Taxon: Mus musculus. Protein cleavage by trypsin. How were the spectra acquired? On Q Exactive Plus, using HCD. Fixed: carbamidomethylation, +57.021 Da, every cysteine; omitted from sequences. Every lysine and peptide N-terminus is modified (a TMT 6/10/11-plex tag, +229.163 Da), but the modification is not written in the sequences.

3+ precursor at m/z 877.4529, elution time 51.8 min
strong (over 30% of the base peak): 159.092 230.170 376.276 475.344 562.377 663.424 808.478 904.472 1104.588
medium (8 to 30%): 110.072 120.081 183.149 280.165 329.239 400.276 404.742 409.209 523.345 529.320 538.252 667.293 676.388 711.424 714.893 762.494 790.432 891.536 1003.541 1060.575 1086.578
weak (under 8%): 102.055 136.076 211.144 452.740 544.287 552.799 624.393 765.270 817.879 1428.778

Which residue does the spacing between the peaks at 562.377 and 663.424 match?
Gap 101.047: threonine (T), residue mass 101.048.

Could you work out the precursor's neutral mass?
Neutral mass: 2629.337 Da; formula: (m/z − 1.00728) × 3.

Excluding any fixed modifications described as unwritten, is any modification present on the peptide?
Yes; phosphorylation on S11.

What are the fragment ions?
376.276 → y(1) +K
475.344 → y(2) +V
562.377 → y(3) +S
663.424 → y(4) +T
762.494 → y(5) +V
891.536 → y(6) +E
329.239 → b(1) +V
400.276 → b(2) +A
529.320 → b(3) +E
676.388 → b(4) +F
790.432 → b(5) +N
904.472 → b(6) +N
1003.541 → b(7) +V
1104.588 → b(8) +T
1428.778 → y(11)-H3PO4
714.893 → y(11)-H3PO4^2
1086.578 → b(8)-H2O
183.149 → int(PL-CO)
211.144 → int(PL)
765.270 → int(PLS[Phospho]EEE)
102.055 → imm. E
120.081 → imm. F
230.170 → cleaved tag

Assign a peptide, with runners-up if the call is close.
VAEFNNVTPLS[Phospho]EEEVTSVK
Assignment confidence: 99%

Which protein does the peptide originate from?
Microtubule-associated protein 4 (Map4, P27546), residues 496 to 514.